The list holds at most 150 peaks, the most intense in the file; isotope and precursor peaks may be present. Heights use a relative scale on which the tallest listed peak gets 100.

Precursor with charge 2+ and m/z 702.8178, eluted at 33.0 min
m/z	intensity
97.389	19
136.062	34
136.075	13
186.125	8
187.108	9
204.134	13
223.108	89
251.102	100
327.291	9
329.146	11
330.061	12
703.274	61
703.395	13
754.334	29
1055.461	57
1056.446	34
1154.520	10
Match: SYVSDVSGNYEGK (90%)
Error: +0.4 ppm
Intensity explained: 63%
Bonds covered: 4 of 12
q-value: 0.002
Protein match: Clustered mitochondria protein 1 (CLU1, Q03690)
Location: 431-443
Taxon: Saccharomyces cerevisiae
Residues whose order the peaks leave open: S1-Y2, S4-V6, S7-E11, G12-K13
Peak identities: 136.075 is Imm-Y, 186.125 is y2-H2O+, 187.108 is y2-NH3+, 204.134 is y2+, 223.108 is a2+, 251.102 is b2+, 754.334 is y7+, 1055.461 is y10+, 1154.520 is y11+

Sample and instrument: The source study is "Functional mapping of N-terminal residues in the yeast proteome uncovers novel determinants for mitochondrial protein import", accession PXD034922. The sample was sourced from Saccharomyces cerevisiae. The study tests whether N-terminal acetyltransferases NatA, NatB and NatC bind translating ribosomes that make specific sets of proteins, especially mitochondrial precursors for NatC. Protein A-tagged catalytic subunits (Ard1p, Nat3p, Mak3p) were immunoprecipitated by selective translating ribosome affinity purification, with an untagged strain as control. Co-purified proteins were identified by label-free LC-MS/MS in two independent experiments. Experimental condition: strain: BY4741; material: cells; genotype: ARD1-protein A tagged; treatment: bait Ard1p (NatA); extract: IgG affinity purification of translating ribosomes (sel-TRAP). enzyme=trypsin. The mass spectrometer used was Q Exactive, with HCD as the fragmentation method.